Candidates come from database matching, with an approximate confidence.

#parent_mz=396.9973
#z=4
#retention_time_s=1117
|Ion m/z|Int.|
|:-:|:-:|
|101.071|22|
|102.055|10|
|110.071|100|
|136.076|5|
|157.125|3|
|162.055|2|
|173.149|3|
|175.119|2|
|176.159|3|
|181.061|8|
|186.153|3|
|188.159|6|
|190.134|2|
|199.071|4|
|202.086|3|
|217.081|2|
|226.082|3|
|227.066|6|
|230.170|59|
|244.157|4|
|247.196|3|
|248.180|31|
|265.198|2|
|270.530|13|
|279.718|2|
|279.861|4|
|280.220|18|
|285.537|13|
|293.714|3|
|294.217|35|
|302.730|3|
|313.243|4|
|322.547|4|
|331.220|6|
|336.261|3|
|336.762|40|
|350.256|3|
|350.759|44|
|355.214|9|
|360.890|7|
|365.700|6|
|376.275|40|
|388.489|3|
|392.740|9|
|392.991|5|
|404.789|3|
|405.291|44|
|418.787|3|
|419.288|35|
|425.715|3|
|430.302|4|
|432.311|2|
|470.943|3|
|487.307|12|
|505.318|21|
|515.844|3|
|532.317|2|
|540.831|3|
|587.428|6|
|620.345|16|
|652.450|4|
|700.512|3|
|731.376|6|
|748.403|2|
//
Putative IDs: {"[+229.1629]-K[+229.1629]LHQDEK[+229.1629]": 0.99}
Modified residues: a TMT 6/10/11-plex tag on the N-terminus, a TMT 6/10/11-plex tag on K1 and a TMT 6/10/11-plex tag on K7
Chemical formula: C62[13C]12H124N15[15N]3O19
Calculated mass: 1583.9604 Da
Precursor mass error: -0.2 ppm
Backbone bonds with an ion: 6 of 6
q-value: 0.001
Precursor neutral mass: 1583.960 Da
Explained peaks: 110.071: imm. H, 230.170: intact tag, 350.759: b2 2+, 376.275: y1, 419.288: b3 2+, 294.217: b1 2+, 101.071: imm. Q, 505.318: y2, 620.345: y3, 487.307: y2-H2O, 102.055: imm. E, 392.740: parent-NH3 4+, 360.890: b5 3+, 365.700: y4-H2O 2+, 731.376: y4-NH3, 587.428: b1, 392.991: parent-NH3 4+ isotope, 322.547: b4 3+, 244.157: y2-H2O 2+, 279.861: b3 3+, 540.831: b5 2+, 700.512: b2, 532.317: b5-NH3 2+, 748.403: y4

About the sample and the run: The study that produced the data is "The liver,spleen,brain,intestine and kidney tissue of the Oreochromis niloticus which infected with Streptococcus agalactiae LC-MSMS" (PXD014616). Species sampled: Oreochromis niloticus niloticus. Sample conditions: fraction: 10. Enzymatic digestion was performed using trypsin. Note that the data were acquired on Q Exactive with HCD fragmentation.